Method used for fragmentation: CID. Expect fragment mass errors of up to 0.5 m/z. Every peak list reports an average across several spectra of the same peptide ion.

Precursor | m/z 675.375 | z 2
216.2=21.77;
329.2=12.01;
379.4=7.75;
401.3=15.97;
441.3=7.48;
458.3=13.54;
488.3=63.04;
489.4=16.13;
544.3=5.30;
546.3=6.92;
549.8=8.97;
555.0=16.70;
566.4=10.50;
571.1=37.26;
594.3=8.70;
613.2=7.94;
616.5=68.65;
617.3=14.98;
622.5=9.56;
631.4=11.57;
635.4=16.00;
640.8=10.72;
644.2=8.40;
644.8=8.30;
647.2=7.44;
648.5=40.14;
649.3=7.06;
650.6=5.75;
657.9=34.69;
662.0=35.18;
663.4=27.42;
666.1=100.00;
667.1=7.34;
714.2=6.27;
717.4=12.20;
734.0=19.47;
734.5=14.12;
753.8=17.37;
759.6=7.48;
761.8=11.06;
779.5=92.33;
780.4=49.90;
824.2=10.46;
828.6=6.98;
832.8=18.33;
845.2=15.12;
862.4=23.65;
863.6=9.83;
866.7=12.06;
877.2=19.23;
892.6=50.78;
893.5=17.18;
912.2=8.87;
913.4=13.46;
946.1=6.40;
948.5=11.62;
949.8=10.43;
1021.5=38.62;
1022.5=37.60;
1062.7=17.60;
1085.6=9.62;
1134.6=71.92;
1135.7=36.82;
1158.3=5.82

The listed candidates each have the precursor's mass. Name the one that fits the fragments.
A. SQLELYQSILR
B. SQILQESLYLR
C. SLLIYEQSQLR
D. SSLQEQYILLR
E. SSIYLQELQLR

Final answer: A, SQLELYQSILR.

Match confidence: 0.99
Fragment annotation: {"216.2": "b2", "329.2": "b3", "401.3": "y3", "441.3": "b4-NH3", "458.3": "b4", "488.3": "y4", "489.4": "y4 M+1", "571.1": "b5", "616.5": "y5", "666.1": "prec-H2O^2+", "717.4": "b6-NH3", "734.5": "b6", "779.5": "y6", "780.4": "y6 M+1", "862.4": "b7", "863.6": "b7 M+1", "892.6": "y7", "893.5": "y7 M+1", "1021.5": "y8", "1062.7": "b9", "1134.6": "y9", "1135.7": "y9 M+1"}